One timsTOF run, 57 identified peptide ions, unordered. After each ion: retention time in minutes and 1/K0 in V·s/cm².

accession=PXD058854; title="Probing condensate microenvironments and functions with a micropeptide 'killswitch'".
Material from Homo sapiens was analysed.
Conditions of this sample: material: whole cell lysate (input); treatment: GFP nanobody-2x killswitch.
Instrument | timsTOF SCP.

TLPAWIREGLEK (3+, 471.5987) RT 39.8 min; 1/K0 = 0.771
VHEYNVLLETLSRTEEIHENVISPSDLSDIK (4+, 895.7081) RT 52.4 min; 1/K0 = 1.063
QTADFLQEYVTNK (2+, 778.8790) RT 39.2 min; 1/K0 = 1.018
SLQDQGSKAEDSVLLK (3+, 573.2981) RT 26.9 min; 1/K0 = 0.863
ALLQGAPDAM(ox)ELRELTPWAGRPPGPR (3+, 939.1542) RT 44.0 min; 1/K0 = 1.212
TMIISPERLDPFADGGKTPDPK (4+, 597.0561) RT 42.4 min; 1/K0 = 0.911
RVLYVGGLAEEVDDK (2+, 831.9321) RT 34.0 min; 1/K0 = 1.077
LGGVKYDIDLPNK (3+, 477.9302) RT 31.8 min; 1/K0 = 0.789
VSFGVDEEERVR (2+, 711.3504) RT 24.4 min; 1/K0 = 1.032
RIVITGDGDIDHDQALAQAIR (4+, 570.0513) RT 35.2 min; 1/K0 = 0.845
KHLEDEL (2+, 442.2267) RT 16.5 min; 1/K0 = 0.772
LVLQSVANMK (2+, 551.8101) RT 33.0 min; 1/K0 = 0.887
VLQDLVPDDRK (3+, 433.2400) RT 26.1 min; 1/K0 = 0.729
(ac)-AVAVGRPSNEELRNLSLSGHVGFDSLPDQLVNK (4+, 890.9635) RT 47.9 min; 1/K0 = 1.015
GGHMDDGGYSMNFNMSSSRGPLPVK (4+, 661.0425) RT 36.5 min; 1/K0 = 0.928
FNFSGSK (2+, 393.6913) RT 19.2 min; 1/K0 = 0.727
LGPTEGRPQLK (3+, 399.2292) RT 17.4 min; 1/K0 = 0.735
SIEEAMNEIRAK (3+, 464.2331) RT 29.7 min; 1/K0 = 0.758
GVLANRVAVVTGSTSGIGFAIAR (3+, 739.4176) RT 44.2 min; 1/K0 = 1.061
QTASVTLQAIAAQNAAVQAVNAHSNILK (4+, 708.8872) RT 48.1 min; 1/K0 = 0.975
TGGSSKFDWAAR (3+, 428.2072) RT 21.9 min; 1/K0 = 0.749
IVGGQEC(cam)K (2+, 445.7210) RT 12.6 min; 1/K0 = 0.780
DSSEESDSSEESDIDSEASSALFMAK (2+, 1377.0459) RT 42.7 min; 1/K0 = 1.357
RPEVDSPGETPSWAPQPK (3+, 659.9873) RT 26.8 min; 1/K0 = 0.887
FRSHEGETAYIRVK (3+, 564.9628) RT 16.5 min; 1/K0 = 0.876
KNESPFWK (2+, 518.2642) RT 22.2 min; 1/K0 = 0.847
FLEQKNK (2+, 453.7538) RT 15.2 min; 1/K0 = 0.821
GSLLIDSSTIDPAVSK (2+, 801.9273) RT 40.4 min; 1/K0 = 1.072
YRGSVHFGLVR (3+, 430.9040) RT 24.4 min; 1/K0 = 0.790
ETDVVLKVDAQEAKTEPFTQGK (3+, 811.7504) RT 32.1 min; 1/K0 = 1.019
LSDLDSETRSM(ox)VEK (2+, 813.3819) RT 25.4 min; 1/K0 = 1.071
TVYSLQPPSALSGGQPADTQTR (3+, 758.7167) RT 36.0 min; 1/K0 = 0.917
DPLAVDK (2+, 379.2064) RT 16.8 min; 1/K0 = 0.729
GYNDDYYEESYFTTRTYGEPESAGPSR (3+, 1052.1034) RT 35.7 min; 1/K0 = 1.036
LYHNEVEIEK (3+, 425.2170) RT 18.2 min; 1/K0 = 0.738
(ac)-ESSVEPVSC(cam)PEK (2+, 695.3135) RT 14.1 min; 1/K0 = 0.949
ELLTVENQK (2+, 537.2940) RT 22.2 min; 1/K0 = 0.876
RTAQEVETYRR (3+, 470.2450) RT 11.4 min; 1/K0 = 0.787
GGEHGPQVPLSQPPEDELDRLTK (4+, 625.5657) RT 36.8 min; 1/K0 = 0.909
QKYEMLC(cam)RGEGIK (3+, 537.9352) RT 15.9 min; 1/K0 = 0.817
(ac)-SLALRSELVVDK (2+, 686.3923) RT 39.8 min; 1/K0 = 1.004
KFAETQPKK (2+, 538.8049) RT 10.7 min; 1/K0 = 0.852
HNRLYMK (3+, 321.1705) RT 11.4 min; 1/K0 = 0.663
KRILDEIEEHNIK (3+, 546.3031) RT 25.8 min; 1/K0 = 0.815
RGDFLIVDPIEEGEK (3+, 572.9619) RT 41.5 min; 1/K0 = 0.872
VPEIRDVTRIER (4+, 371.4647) RT 25.9 min; 1/K0 = 0.719
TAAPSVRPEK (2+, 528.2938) RT 11.9 min; 1/K0 = 0.854
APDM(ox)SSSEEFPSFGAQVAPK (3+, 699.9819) RT 37.3 min; 1/K0 = 0.977
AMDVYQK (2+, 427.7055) RT 14.7 min; 1/K0 = 0.774
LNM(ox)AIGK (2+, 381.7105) RT 18.8 min; 1/K0 = 0.727
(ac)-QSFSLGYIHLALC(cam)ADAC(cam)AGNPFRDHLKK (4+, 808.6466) RT 44.8 min; 1/K0 = 0.998
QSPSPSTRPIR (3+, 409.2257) RT 12.6 min; 1/K0 = 0.794
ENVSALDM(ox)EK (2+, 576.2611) RT 22.9 min; 1/K0 = 0.891
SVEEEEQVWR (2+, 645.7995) RT 25.0 min; 1/K0 = 0.909
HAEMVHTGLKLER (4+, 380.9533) RT 18.9 min; 1/K0 = 0.747
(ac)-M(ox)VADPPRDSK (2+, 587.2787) RT 13.2 min; 1/K0 = 0.913
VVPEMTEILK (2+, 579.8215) RT 40.2 min; 1/K0 = 0.909